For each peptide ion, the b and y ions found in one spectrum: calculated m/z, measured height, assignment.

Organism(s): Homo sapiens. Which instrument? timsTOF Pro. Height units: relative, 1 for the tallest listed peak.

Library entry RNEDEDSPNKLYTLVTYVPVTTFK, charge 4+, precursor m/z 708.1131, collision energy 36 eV
294.181  0.36 = y2
298.176  0.67 = y5^2
395.229  0.40 = y3
496.277  0.47 = y4
515.221  0.35 = b4
595.345  0.12 = y5
644.263  0.46 = b5
649.802  0.65 = b11^2
692.398  1.00 = y6
731.334  0.35 = b12^2
759.290  0.06 = b6
766.424  0.24 = y13^2
781.858  0.59 = b13^2
791.466  0.61 = y7
838.400  0.71 = b14^2
846.322  0.33 = b7
887.934  0.05 = b15^2
954.529  0.47 = y8
1055.577  0.43 = y9
1057.418  0.41 = b9
1154.646  0.21 = y10
1298.597  0.41 = b11

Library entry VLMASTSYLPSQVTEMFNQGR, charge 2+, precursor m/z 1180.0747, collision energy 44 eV
415.237  0.73 = b4
690.349  0.61 = b7
752.351  0.91 = y6
853.412  0.80 = b8
966.496  1.00 = b9
982.441  0.52 = y8
1081.510  0.45 = y9
1209.568  0.73 = y10
1377.708  0.45 = b13
1393.653  0.77 = y12
1506.737  0.65 = y13

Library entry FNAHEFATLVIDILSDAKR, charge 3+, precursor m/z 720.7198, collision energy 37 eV
565.785  1.00 = b10^2
576.310  0.93 = y5
599.257  0.49 = b5
689.394  0.64 = y6
802.478  0.69 = y7
917.505  0.95 = y8
918.410  0.37 = b8
1030.589  0.73 = y9
1031.495  0.23 = b9

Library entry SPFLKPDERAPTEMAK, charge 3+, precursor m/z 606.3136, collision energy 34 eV
332.160  0.78 = b3
349.190  0.56 = y3
516.761  0.76 = y9^2
573.340  0.07 = b5
622.801  0.62 = y11^2
670.354  0.87 = b12^2
670.392  0.56 = b6
676.333  0.50 = y6
686.848  0.46 = y12^2
734.875  0.54 = b13^2
743.390  0.52 = y13^2
785.419  0.32 = b7
800.395  0.49 = b14^2
816.924  1.00 = y14^2
903.472  0.50 = y8
1147.541  0.42 = y10
1244.594  0.39 = y11

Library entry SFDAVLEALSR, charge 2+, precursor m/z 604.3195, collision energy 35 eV
350.135  0.56 = b3
375.235  0.47 = y3
421.172  0.80 = b4
446.272  0.56 = y4
575.315  0.66 = y5
633.324  0.32 = b6
688.399  1.00 = y6
787.467  0.39 = y7
858.504  0.59 = y8
973.531  0.50 = y9
1120.600  0.21 = y10

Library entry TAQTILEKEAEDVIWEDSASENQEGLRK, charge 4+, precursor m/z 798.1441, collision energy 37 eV
303.214  0.99 = y2
402.198  0.55 = b4
507.777  0.34 = b9^2
530.773  0.73 = y9^2
543.295  0.73 = b10^2
566.291  0.95 = y10^2
602.362  0.65 = y5
665.330  1.00 = b12^2
667.321  0.85 = y12^2
730.421  0.73 = y6
731.842  0.91 = y13^2
757.409  0.09 = b7
824.882  0.97 = y14^2
988.471  0.96 = y17^2
1088.511  0.59 = y19^2
1131.575  0.09 = y10
1214.626  0.33 = b11
1329.653  0.26 = b12

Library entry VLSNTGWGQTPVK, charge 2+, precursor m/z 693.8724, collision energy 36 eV
213.160  0.63 = b2
300.192  0.94 = b3
343.234  0.87 = y3
515.282  0.83 = b5
629.362  0.62 = y6
815.441  0.56 = y7
872.462  0.36 = y8
973.510  1.00 = y9
1174.585  0.37 = y11

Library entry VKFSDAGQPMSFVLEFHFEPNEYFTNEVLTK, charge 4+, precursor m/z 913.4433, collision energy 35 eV
248.160  0.42 = y2
375.239  0.68 = b3
465.738  0.61 = b9^2
476.261  0.84 = y8^2
557.793  0.99 = y9^2
622.314  0.82 = y10^2
648.335  0.42 = b6
697.842  0.38 = b13^2
703.398  0.68 = y6
705.357  0.75 = b7
727.862  1.00 = y12^2
804.446  0.76 = y7
833.415  0.85 = b8
951.515  0.16 = y8
1061.508  0.43 = b10
1072.502  0.84 = y17^2
1099.025  0.79 = b19^2
1114.578  0.26 = y9
1129.044  0.63 = y18^2
1148.541  0.52 = b11
1204.573  0.40 = b21^2

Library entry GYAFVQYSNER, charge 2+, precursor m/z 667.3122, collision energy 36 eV
221.092  0.65 = b2
292.129  0.47 = b3
439.198  0.22 = b4
505.237  0.28 = y4
538.266  0.11 = b5
668.300  1.00 = y5
796.358  1.00 = y6
895.427  0.35 = y7
1042.495  0.30 = y8
1113.532  0.18 = y9
1159.505  0.15 = b10

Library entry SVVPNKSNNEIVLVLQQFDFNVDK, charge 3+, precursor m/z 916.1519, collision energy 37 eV
262.140  0.61 = y2
361.208  0.64 = y3
475.251  0.38 = y4
535.267  0.67 = b10^2
591.809  0.74 = b11^2
622.320  0.48 = y5
641.344  0.44 = b12^2
697.886  1.00 = b13^2
737.346  0.35 = y6
747.420  0.75 = b14^2
782.922  0.30 = y13^2
803.962  0.57 = b15^2
884.415  0.35 = y7
932.020  0.48 = b17^2
961.007  0.59 = y16^2
1012.473  0.35 = y8
1069.527  0.20 = b10
1140.532  0.30 = y9
1182.611  0.56 = b11
1231.140  0.21 = y21^2
1253.616  0.20 = y10
1352.684  0.12 = y11

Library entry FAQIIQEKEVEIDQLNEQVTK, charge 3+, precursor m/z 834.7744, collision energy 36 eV
248.160  0.60 = y2
347.171  1.00 = b3
460.255  0.96 = b4
475.287  0.88 = y4
718.373  0.86 = y6
830.441  0.71 = b7
836.433  0.63 = b14^2
836.941  0.77 = y14^2
901.463  0.87 = y15^2
959.516  0.73 = y8
1074.543  0.69 = y9
1187.627  0.52 = y10
1316.669  0.64 = y11

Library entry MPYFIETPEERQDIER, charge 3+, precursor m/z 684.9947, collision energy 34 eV
392.164  0.38 = b3
473.241  0.53 = y7^2
539.232  0.44 = b4
586.289  0.30 = y9^2
636.813  0.70 = y10^2
660.331  0.07 = y5
701.334  0.52 = y11^2
757.876  0.78 = y12^2
781.359  0.66 = b6
831.410  0.97 = y13^2
912.942  1.00 = y14^2
961.468  0.45 = y15^2
1393.646  0.06 = b11